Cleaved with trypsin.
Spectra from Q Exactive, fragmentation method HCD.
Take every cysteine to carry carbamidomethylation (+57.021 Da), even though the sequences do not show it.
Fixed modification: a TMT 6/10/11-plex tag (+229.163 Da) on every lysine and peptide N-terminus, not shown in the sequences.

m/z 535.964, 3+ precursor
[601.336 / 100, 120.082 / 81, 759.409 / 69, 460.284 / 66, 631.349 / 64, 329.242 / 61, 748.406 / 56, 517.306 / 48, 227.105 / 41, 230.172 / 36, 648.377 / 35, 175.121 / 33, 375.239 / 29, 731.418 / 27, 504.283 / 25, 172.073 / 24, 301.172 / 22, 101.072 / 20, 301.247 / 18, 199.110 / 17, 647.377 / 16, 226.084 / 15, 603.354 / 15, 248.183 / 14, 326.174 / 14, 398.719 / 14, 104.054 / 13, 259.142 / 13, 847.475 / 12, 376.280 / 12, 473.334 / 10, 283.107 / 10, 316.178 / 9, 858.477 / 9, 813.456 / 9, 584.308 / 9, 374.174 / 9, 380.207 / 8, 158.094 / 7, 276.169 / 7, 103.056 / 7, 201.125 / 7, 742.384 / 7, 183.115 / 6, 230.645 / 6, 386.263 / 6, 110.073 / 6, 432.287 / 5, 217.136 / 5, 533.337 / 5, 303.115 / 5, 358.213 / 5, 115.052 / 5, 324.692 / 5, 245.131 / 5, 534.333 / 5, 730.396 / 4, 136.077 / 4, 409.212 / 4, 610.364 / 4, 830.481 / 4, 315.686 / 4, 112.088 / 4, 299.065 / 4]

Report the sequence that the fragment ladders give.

The precursor at m/z 535.964 with charge 3+ has a neutral mass of 1604.870 Da.

With water plus a proton (19.018) as the starting point, the y ladder from the C-terminus reads:
y1 175.121: +156.103 = R
y2 276.169: +101.048 = T
y3 375.239: +99.070 = V
y4 504.283: +129.044 = E
y5 601.336: +97.053 = P
y6 748.406: +147.070 = F
y7 847.475: +99.069 = V
The gap from the last y ion to the whole peptide (MH+) is 758.40, which corresponds to residues left unassigned

b series, N-terminal end first, starting from the mass of a proton (1.007):
b1 329.242: +328.235 = V with the terminal +229.16
b2 460.284: +131.042 = M
b3 517.306: +57.022 = G
b4 631.349: +114.043 = N
b5 759.409: +128.060 = Q
b6 858.477: +99.068 = V

The peptide comes out as VMGNQVFPEVTR, calculated mass 1604.855 Da.

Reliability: 99%
Fragment matches: 101.072: imm. Q | 104.054: imm. M | 112.088: imm. R-NH3 | 120.082: imm. F | 158.094: y1-NH3 | 172.073: int. GN | 175.121: y1 | 183.115: int. VT-H2O | 199.110: int. PE-CO | 201.125: int. VT | 217.136: int. FP-CO | 227.105: int. PE | 230.172: cleaved tag | 245.131: int. FP | 259.142: y2-NH3 | 276.169: y2 | 301.172: y5++ | 301.247: a1 | 303.115: int. MGN | 326.174: int. PEV | 329.242: b1 | 358.213: y3-NH3 | 374.174: int. FPE | 375.239: y3 | 432.287: a2 | 460.284: b2 | 504.283: y4 | 517.306: b3 | 584.308: y5-NH3 | 601.336: y5 | 603.354: a4 | 631.349: b4 | 730.396: y6-H2O | 731.418: a5 | 742.384: b5-NH3 | 748.406: y6 | 759.409: b5 | 830.481: a6 | 847.475: y7 | 858.477: b6